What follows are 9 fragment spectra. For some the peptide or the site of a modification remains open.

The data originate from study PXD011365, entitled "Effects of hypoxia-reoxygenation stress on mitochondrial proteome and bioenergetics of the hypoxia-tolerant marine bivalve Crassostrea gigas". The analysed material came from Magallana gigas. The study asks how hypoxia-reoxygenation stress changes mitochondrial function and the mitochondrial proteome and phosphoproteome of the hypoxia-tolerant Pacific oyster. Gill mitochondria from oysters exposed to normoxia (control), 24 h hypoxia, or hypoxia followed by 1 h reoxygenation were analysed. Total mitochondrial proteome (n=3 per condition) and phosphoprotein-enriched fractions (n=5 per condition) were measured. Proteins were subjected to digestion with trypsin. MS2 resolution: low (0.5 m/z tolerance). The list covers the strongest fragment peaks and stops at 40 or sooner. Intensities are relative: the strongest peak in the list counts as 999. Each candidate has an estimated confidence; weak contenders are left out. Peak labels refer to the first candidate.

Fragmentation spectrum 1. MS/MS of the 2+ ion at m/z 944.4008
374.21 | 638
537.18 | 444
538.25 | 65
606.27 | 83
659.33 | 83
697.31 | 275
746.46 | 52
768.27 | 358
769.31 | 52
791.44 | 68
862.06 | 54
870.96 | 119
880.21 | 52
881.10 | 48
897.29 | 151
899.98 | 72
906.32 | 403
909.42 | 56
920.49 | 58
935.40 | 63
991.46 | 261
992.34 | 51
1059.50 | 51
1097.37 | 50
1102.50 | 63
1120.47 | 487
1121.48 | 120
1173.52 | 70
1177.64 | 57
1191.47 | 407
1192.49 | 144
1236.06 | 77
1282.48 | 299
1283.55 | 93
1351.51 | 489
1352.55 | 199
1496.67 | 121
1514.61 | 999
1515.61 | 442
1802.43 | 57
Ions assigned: no ion series assigned
First choice: none found

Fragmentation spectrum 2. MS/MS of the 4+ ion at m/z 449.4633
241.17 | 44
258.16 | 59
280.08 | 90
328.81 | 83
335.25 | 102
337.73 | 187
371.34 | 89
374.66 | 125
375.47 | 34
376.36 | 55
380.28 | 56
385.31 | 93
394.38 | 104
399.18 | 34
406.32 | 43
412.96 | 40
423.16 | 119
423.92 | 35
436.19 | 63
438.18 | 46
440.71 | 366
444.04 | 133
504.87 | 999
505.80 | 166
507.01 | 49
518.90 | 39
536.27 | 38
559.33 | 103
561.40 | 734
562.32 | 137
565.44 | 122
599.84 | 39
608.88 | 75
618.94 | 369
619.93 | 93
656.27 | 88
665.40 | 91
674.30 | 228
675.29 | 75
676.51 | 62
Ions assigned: 337.73 = y6^2 | 438.18 = y8^2 | 656.27 = b6 | 328.81 = b6^2 | 665.40 = b12-H2O^2 | 561.40 = y5 or b10^2 | 674.30 = y6 or b12^2
First choice: MATQSHTYSNLLDDAK
Reliability: 0.75

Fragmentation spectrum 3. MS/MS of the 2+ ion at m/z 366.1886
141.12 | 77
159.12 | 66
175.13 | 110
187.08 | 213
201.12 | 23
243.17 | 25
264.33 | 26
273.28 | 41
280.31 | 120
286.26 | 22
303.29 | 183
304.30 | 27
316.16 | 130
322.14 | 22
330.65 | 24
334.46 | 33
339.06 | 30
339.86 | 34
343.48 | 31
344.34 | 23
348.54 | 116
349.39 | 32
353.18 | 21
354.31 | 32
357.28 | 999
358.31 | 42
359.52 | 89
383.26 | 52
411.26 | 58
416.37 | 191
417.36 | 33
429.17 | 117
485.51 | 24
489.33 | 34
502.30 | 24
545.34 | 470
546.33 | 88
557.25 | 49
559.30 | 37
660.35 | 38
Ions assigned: no ion series assigned
First choice: unassigned

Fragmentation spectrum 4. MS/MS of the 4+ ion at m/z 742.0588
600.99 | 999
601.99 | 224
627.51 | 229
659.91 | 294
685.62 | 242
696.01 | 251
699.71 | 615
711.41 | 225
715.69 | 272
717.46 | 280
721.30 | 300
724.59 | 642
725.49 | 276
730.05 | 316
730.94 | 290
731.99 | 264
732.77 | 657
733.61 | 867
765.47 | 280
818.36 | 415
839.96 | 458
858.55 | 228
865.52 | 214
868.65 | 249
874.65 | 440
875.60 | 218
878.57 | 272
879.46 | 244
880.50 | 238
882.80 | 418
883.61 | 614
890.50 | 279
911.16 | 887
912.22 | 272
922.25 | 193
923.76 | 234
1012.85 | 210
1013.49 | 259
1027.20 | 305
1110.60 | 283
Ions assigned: no ion series assigned
First choice: unassigned

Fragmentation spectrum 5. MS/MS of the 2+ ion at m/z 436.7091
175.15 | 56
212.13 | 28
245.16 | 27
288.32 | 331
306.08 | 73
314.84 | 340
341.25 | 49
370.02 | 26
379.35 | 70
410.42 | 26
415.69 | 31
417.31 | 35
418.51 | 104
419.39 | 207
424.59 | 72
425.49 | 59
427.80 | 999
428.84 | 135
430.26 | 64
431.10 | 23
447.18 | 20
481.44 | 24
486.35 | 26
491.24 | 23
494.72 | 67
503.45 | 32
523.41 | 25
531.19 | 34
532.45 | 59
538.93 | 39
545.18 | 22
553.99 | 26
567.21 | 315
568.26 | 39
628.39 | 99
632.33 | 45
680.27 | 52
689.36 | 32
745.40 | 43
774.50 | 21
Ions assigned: 175.15 = y1 | 288.32 = y2 | 417.31 = y3 | 628.39 = y5 | 314.84 = y5^2 | 245.16 = b2 | 567.21 = b5-H2O | 680.27 = b6-H2O | 427.80 = precursor-H2O^2
First choice: EDPNELR
Reliability: 0.85
Modified residues: none | Molecular formula: C35H57N11O15

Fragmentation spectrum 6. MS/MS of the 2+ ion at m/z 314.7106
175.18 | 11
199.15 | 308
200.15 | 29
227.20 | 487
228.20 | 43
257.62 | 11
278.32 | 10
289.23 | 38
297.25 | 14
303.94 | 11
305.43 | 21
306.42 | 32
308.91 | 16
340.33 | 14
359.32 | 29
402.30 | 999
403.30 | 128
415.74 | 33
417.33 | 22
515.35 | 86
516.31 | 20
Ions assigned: no ion series assigned
First choice: no peptide assigned

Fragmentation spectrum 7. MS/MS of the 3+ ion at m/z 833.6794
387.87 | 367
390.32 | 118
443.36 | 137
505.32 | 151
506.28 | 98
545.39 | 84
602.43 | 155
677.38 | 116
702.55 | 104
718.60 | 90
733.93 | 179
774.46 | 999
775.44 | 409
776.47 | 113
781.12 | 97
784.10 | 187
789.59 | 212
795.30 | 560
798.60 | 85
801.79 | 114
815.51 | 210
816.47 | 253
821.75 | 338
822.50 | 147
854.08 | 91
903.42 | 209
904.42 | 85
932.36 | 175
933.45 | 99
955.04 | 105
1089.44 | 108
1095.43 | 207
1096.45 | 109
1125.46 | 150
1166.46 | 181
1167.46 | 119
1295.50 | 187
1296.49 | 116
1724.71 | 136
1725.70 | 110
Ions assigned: no ion series assigned
First choice: none found

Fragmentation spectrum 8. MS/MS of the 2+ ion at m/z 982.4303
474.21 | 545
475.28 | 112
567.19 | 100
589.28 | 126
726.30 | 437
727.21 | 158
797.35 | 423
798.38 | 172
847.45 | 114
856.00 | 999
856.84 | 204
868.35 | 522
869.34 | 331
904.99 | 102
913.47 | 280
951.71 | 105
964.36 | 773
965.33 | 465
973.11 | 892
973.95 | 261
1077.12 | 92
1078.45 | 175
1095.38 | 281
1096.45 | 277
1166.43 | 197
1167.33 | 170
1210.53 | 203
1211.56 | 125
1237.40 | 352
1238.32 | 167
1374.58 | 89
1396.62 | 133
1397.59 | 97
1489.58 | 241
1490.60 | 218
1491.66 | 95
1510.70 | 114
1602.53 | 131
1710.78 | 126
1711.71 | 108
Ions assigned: no ion series assigned
First choice: no reliable match

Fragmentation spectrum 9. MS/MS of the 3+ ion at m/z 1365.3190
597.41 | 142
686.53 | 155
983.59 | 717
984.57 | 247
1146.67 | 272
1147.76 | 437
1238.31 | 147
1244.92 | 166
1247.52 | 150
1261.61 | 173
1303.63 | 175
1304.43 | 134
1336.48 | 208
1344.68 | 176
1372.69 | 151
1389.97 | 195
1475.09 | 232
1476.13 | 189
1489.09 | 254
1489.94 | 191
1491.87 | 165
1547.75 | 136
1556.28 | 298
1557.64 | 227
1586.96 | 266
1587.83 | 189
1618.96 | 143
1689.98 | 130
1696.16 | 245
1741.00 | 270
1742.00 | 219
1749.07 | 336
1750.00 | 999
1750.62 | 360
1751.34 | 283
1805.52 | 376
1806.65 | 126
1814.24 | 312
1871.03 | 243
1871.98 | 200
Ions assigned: no ion series assigned
First choice: unassigned